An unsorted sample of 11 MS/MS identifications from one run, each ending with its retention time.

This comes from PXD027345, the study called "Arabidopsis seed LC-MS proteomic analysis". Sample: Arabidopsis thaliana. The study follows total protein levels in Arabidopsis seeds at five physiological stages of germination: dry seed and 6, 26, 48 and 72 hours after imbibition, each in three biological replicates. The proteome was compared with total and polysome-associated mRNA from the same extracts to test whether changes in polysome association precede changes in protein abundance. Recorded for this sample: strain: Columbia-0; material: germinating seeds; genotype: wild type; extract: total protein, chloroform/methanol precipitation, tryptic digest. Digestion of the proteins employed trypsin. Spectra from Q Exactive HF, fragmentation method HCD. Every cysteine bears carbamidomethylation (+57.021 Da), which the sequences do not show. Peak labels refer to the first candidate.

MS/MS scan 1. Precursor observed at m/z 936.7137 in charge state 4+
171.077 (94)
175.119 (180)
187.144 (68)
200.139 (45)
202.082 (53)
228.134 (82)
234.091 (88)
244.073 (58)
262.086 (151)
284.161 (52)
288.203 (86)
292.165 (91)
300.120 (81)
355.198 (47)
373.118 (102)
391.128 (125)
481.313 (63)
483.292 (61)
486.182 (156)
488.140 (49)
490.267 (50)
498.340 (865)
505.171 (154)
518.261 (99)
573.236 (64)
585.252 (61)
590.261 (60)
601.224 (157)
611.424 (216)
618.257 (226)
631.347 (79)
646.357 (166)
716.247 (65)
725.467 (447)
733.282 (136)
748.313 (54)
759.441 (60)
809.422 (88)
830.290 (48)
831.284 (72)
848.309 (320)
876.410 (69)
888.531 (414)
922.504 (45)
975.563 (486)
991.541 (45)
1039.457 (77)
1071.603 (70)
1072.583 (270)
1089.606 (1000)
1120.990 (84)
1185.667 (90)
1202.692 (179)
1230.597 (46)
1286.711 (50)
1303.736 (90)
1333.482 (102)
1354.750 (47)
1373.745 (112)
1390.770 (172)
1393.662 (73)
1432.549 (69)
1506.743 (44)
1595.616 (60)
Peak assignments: y(1) 175.12, y(2) 288.20, y(4) 498.34, y(5) 611.42, y(6) 725.47, y(7) 888.53, y(8) 975.56, y(9) 1089.61, y(10) 1202.69, y(11) 1303.74, y(12) 1390.77, b(2) 262.09, b(3) 391.13, b(4) 505.17, b(5) 618.26, b(6) 733.28, b(7) 848.31, b(12) 1333.48, b(13) 1432.55, b(14) 1595.62, b(19)++ 1039.46, b(20)++ 1120.99, y(4)-NH3 481.31, y(9)-H2O 1071.60, y(9)-NH3 1072.58, y(10)-NH3 1185.67, y(11)-NH3 1286.71, y(12)-NH3 1373.75, b(2)-H2O 244.07, b(3)-H2O 373.12, b(4)-NH3 488.14, b(5)-NH3 601.22, b(7)-NH3 831.28, a(2) 234.09, a(5) 590.26, int(NL-CO) 200.14, int(NS) 202.08, int(NL) 228.13, int(YK) 292.17, int(DPS) 300.12, int(PSLG) 355.20, int(PSDAD) 486.18, int(PSLGY) 518.26, int(PSDADV) 585.25, int(PSLGYI) 631.35
ID: CTENLDDPSDADVYKPSLGYISTLNSYNLPILR
Confidence: 0.99
Lower-ranked matches: none
tR = 56.5 min

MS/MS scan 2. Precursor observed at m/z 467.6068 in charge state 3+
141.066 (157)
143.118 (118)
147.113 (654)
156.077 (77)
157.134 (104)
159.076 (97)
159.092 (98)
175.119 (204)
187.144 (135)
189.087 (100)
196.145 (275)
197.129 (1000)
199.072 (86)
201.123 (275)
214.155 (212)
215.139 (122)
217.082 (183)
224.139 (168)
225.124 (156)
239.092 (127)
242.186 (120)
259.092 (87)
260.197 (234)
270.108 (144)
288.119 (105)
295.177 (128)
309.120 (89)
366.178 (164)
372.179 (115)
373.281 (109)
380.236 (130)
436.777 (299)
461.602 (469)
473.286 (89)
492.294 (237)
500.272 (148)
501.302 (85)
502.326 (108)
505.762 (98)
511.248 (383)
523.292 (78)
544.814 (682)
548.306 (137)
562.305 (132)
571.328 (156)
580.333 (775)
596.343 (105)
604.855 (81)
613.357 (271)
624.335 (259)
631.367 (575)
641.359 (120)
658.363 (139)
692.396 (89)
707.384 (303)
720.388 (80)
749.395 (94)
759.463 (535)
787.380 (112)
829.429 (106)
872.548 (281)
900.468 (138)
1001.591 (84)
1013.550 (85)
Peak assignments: y(1) 147.11, y(2) 260.20, y(3) 373.28, y(3)++ 187.14, y(4) 502.33, y(5) 631.37, y(6) 759.46, y(6)++ 380.24, y(7) 872.55, y(7)++ 436.78, y(8) 1001.59, y(8)++ 501.30, y(9)++ 544.81, y(10)++ 580.33, y(2)-H2O 242.19, y(5)-H2O 613.36, y(8)-H2O++ 492.29, y(10)-H2O++ 571.33, b(2)-H2O 224.14, b(2)-NH3 225.12, b(3)-H2O 295.18, b(5)-H2O 511.25, b(6)-H2O 624.34, b(9)-H2O++ 505.76, b(10)-H2O++ 562.31, a(2) 214.16, p-H2O+++ 461.60, int(AS-H2O) 141.07, int(AS) 159.08, int(SE-CO) 189.09, int(SE-H2O) 199.07, int(SE) 217.08, int(EE) 259.09, int(ASE-H2O) 270.11, int(ASE) 288.12, int(EEL) 372.18, int(ELKE) 500.27
ID: QLASELKEELLK
Confidence: 0.99
Lower-ranked matches: none
tR = 31.4 min

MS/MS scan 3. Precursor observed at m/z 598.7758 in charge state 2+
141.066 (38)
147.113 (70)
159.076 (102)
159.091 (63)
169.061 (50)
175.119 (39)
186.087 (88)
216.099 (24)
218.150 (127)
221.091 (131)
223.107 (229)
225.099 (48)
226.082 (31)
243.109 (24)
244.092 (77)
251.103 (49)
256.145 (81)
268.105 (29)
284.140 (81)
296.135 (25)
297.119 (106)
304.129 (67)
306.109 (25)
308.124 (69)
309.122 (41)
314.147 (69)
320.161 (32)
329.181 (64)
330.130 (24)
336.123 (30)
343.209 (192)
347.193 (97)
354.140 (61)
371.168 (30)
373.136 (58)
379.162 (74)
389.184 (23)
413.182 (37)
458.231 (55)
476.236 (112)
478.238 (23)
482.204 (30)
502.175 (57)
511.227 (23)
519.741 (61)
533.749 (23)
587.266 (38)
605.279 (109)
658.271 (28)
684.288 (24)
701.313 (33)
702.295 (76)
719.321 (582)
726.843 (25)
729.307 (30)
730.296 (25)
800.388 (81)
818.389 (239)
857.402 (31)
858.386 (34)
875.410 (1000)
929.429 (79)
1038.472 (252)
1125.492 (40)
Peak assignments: y(1) 147.11, y(2) 218.15, y(3) 347.19, y(4) 476.24, y(5) 605.28, y(6) 719.32, y(7) 818.39, y(8) 875.41, y(9) 1038.47, y(9)++ 519.74, b(2) 159.08, b(4) 379.16, y(3)-H2O 329.18, y(5)-H2O 587.27, y(6)-H2O 701.31, y(6)-NH3 702.30, y(8)-H2O 857.40, y(8)-NH3 858.39, y(9)-NH3++ 511.23, b(2)-H2O 141.07, b(3)-H2O 304.13, int(NE-CO) 216.10, int(YG) 221.09, int(SY-CO) 223.11, int(NE-H2O) 226.08, int(NE) 244.09, int(SY) 251.10, int(SYG) 308.12, int(YGV) 320.16, int(EEA) 330.13, int(NEE) 373.14, int(NEEE) 502.18
ID: ASYGVNEEEAK
Confidence: 0.99
Lower-ranked matches: none
tR = 14.3 min

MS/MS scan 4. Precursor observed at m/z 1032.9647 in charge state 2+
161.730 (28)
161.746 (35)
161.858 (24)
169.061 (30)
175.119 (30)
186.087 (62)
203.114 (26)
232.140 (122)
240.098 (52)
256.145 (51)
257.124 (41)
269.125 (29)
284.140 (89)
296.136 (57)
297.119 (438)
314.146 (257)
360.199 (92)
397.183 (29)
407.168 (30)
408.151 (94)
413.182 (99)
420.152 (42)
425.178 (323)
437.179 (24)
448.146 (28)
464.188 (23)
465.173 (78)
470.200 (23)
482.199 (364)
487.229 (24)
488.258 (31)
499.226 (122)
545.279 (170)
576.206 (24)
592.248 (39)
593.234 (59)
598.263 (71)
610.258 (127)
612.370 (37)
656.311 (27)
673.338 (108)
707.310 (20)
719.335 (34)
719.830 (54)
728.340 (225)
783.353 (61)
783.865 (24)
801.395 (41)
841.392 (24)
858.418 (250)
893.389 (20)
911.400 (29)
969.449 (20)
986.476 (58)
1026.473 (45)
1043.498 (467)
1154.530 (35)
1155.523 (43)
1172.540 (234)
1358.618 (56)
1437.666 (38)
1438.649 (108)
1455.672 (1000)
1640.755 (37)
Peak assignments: y(1) 175.12, y(2) 232.14, y(3) 360.20, y(4) 488.26, y(5) 545.28, y(6) 673.34, y(7) 801.40, y(8) 858.42, y(9) 986.48, y(10) 1043.50, y(11) 1172.54, y(12) 1358.62, y(13) 1455.67, y(13)++ 728.34, y(15) 1640.76, b(2) 169.06, b(3) 297.12, b(4) 425.18, b(5) 482.20, b(6) 610.26, b(7) 707.31, b(8) 893.39, y(6)-NH3 656.31, y(8)-NH3 841.39, y(9)-NH3 969.45, y(10)-NH3 1026.47, y(11)-H2O 1154.53, y(11)-NH3 1155.52, y(13)-H2O 1437.67, y(13)-NH3 1438.65, y(13)-H2O++ 719.34, y(13)-NH3++ 719.83, b(4)-H2O 407.17, b(4)-NH3 408.15, b(5)-H2O 464.19, b(5)-NH3 465.17, b(6)-H2O 592.25, b(6)-NH3 593.23, a(3) 269.13, a(4) 397.18, int(GQ) 186.09, int(PW-CO) 256.15, int(QQ) 257.12, int(PW) 284.14, int(GQQ) 314.15, int(PWE) 413.18, int(PWEG) 470.20, int(PWEGQ) 598.26
ID: (pyro)-QGQQGQPWEGQGQQGQQGR
Confidence: 0.99
Lower-ranked matches: none
tR = 19.8 min

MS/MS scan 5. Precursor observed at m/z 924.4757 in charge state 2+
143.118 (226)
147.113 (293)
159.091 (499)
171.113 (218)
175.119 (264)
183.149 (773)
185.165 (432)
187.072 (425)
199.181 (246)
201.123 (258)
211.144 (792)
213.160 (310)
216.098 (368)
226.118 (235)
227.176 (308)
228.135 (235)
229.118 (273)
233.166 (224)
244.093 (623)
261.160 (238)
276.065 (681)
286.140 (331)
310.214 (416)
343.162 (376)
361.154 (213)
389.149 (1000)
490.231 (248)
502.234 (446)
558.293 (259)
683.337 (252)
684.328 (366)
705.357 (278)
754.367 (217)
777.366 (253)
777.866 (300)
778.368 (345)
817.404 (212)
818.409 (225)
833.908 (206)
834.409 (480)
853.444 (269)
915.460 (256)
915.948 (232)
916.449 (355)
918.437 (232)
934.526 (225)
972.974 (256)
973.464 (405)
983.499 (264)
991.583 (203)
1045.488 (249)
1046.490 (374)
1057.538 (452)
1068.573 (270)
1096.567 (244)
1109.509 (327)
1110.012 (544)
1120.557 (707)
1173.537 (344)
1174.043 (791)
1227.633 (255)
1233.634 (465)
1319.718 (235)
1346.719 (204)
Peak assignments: y(1) 147.11, y(4) 558.29, y(5) 705.36, y(10) 1120.56, y(11) 1233.63, y(12) 1346.72, b(2) 276.07, b(3) 389.15, b(4) 502.23, a(3) 361.15, int(LGG) 228.14
ID: CDILLLGGGMIFTFYK
Confidence: 0.99
Lower-ranked matches: none
tR = 65.9 min

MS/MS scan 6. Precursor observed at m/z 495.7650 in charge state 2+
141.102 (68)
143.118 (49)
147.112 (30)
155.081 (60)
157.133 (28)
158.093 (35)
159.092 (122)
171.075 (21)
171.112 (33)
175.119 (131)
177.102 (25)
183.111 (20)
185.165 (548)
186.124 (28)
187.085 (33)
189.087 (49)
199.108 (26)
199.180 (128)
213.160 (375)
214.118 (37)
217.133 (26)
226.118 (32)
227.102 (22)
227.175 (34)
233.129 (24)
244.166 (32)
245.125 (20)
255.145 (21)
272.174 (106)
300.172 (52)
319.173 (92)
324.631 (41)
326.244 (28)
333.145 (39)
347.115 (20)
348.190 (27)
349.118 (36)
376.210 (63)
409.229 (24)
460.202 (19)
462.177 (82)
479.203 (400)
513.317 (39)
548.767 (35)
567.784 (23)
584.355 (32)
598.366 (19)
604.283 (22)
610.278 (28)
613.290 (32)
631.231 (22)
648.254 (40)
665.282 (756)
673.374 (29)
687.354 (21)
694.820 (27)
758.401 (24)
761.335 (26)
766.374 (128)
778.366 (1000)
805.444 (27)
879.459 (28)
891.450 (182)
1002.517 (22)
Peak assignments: y(1) 175.12, y(3) 319.17, y(4) 479.20, y(5) 665.28, y(5)++ 333.15, y(6) 778.37, y(7) 891.45, b(2) 213.16, b(3) 326.24, y(1)-NH3 158.09, y(2)-NH3 245.13, y(4)-NH3 462.18, y(5)-NH3 648.25, y(5)-NH3++ 324.63, y(6)-NH3 761.34, a(2) 185.17, int(LL-CO) 199.18, int(LL) 227.18, int(LW-CO) 272.17, int(LW) 300.17, int(WC) 347.12, int(LWC) 460.20, Imm-W 159.09
ID: VLLWCGSR
Confidence: 0.99
Lower-ranked matches: none
tR = 26.7 min

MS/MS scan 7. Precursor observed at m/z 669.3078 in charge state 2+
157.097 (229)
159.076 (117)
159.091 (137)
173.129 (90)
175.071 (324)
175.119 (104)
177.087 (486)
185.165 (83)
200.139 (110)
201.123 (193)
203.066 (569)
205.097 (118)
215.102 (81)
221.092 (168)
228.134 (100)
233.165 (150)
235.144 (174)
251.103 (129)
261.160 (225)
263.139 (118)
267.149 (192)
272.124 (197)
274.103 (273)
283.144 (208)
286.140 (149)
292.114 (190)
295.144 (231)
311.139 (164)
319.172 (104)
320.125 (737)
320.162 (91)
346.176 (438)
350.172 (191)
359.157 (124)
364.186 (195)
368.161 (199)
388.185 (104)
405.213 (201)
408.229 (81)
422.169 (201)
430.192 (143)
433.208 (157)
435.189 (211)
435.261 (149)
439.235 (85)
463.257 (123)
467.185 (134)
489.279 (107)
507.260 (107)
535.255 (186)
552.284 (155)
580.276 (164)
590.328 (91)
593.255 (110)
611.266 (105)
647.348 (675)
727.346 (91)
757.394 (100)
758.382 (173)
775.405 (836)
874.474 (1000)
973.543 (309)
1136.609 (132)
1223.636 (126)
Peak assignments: y(2) 177.09, y(3) 292.11, y(6) 611.27, b(2) 205.10, b(3) 320.13, b(4) 433.21, b(5) 580.28, b(6) 727.35, y(2)-H2O 159.08, y(3)-H2O 274.10, y(5)-H2O 430.19, y(6)-H2O 593.26, a(4) 405.21, a(5) 552.28, int(GVD) 272.12, int(GDL) 286.14, int(YGV) 320.16, int(GVDS) 359.16, int(FYG) 368.16, int(LFF) 408.23, int(YGVD) 435.19
ID: FGDLFFYGVDSA
Confidence: 0.99
Lower-ranked matches: none
Likely also present: ISYVVQGTGISGR (2+, m/z 668.87): y(1) 175.12, b(2) 201.12, y(3) 319.17, b(3) 364.19, b(4) 463.26, y(5) 489.28, y(6) 590.33, y(7) 647.35, y(8) 775.41, y(9) 874.47, y(10) 973.54, y(11) 1136.61, y(12) 1223.64
tR = 57.4 min

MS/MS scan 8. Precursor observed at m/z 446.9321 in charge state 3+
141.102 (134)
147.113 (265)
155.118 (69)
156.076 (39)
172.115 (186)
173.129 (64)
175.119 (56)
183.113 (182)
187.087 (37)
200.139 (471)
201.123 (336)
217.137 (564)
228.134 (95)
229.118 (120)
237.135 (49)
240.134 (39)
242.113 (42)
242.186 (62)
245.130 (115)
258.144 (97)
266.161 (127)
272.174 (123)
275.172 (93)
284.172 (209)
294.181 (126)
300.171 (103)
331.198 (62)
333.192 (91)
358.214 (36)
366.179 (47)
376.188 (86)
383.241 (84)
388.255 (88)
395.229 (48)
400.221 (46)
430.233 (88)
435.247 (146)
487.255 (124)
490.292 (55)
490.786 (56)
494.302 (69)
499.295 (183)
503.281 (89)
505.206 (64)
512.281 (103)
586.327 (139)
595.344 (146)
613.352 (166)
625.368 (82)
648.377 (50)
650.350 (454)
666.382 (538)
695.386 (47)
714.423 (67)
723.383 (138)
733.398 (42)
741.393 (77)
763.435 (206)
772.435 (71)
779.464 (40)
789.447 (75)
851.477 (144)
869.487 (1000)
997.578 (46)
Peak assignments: y(1) 147.11, y(2) 284.17, y(3) 383.24, y(4) 512.28, y(5) 625.37, y(6) 772.44, y(7) 869.49, y(7)++ 435.25, y(8) 997.58, y(8)++ 499.30, y(10)++ 613.35, b(2) 229.12, b(6) 714.42, y(2)-H2O 266.16, y(7)-H2O 851.48, y(8)-H2O++ 490.29, y(8)-NH3++ 490.79, b(5)-H2O++ 275.17, a(2) 201.12, int(PFL) 358.21, int(EVH) 366.18, int(PFLE) 487.26, int(PFLEV) 586.33, int(PFLEVH) 723.38
ID: IDIKPFLEVHK
Confidence: 0.99
Lower-ranked matches: none
Likely also present: NLATSLFK (2+, m/z 447.26): b(2) 228.13, y(2) 294.18, b(4) 400.22, y(5) 595.34, y(6) 666.38, y(7) 779.46
tR = 30.5 min

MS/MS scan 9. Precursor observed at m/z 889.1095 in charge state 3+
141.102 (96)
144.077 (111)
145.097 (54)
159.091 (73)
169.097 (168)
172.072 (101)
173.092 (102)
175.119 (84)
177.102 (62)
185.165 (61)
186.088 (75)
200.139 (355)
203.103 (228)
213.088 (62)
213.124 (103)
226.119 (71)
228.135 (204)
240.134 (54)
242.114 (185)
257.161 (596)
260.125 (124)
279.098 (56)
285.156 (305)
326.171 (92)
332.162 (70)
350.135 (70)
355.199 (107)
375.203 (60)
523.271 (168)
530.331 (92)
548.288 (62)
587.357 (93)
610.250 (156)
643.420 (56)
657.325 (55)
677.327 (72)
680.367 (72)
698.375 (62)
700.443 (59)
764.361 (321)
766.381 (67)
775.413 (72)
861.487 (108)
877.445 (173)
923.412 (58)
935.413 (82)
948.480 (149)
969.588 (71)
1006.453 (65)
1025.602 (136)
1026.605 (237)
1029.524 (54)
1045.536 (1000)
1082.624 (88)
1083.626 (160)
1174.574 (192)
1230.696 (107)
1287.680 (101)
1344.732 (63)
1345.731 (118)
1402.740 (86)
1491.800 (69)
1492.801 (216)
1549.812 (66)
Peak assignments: y(1) 175.12, y(4) 548.29, y(5) 677.33, y(6) 764.36, y(7) 877.45, y(8) 948.48, y(9) 1045.54, y(9)++ 523.27, y(10) 1174.57, b(2) 173.09, b(3) 260.13, b(7) 698.38, b(10) 1029.52, b(3)-H2O 242.11, b(4)-H2O 355.20, b(7)-H2O 680.37, a(2) 145.10, int(LPD) 326.17, int(PYA) 332.16, int(AYD) 350.14, int(PYAYD) 610.25, int(PDLPYA) 657.33
ID: TASLPDLPYAYDALEPAISEEIMR
Confidence: 0.99
Lower-ranked matches: none
tR = 61.3 min

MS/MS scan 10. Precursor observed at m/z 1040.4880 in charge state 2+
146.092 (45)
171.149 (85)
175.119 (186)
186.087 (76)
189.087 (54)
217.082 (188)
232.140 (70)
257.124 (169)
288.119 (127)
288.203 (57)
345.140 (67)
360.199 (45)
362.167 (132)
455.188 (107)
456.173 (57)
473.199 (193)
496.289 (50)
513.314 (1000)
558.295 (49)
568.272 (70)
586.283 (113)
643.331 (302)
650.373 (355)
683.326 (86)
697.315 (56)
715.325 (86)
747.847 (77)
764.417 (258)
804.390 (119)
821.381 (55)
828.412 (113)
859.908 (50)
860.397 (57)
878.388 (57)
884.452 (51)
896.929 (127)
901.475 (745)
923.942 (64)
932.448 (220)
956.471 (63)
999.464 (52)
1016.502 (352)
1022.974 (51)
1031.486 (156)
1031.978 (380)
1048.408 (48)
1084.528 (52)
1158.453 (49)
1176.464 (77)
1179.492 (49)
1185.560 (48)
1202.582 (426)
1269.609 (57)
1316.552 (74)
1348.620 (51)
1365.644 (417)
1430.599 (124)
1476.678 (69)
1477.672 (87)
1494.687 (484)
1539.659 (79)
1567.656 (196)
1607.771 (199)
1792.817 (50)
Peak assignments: y(1) 175.12, y(2) 288.20, y(4) 513.31, y(5) 650.37, y(6) 764.42, y(7) 901.48, y(8) 1016.50, y(9) 1202.58, y(10) 1365.64, y(10)++ 683.33, y(11) 1494.69, y(11)++ 747.85, y(12) 1607.77, y(12)++ 804.39, y(14)++ 896.93, y(15)++ 932.45, b(2) 217.08, b(3) 288.12, b(4) 345.14, b(5) 473.20, b(6) 586.28, b(7) 715.33, b(8) 878.39, b(10) 1179.49, b(11) 1316.55, b(12) 1430.60, b(13) 1567.66, y(4)-NH3 496.29, y(7)-NH3 884.45, y(9)-NH3 1185.56, y(10)-NH3 1348.62, y(11)-H2O 1476.68, y(11)-NH3 1477.67, y(13)-NH3++ 859.91, y(15)-NH3++ 923.94, b(5)-H2O 455.19, b(5)-NH3 456.17, b(6)-H2O 568.27, b(7)-H2O 697.32, a(2) 189.09, a(13) 1539.66, p-H2O++ 1031.49, p-NH3++ 1031.98, int(GQ) 186.09, int(AGQ) 257.12
ID: SEAGQIEYWDHNHPQLR
Confidence: 0.99
Lower-ranked matches: none
tR = 23.5 min

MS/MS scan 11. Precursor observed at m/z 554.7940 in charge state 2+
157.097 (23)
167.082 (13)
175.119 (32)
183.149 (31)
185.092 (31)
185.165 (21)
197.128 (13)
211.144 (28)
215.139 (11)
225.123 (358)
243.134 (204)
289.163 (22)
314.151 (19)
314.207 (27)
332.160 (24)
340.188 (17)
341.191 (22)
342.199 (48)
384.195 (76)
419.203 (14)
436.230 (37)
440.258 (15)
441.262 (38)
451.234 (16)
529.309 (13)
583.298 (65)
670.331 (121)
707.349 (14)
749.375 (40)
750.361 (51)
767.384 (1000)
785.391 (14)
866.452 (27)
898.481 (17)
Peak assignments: y(1) 175.12, y(3) 289.16, y(4) 436.23, y(5) 583.30, y(6) 670.33, y(7) 767.38, y(7)++ 384.20, y(8) 866.45, b(2) 243.13, b(3) 342.20, y(4)-NH3 419.20, y(7)-H2O 749.38, y(7)-NH3 750.36, b(2)-H2O 225.12, a(2) 215.14, a(3) 314.21, int(PS-CO) 157.10, int(PS-H2O) 167.08, int(PS) 185.09, int(VP) 197.13, int(PSF-H2O) 314.15, int(PSF) 332.16
ID: (ac)-SLVPSFFGGR
Confidence: 0.99
Lower-ranked matches: none
tR = 53.6 min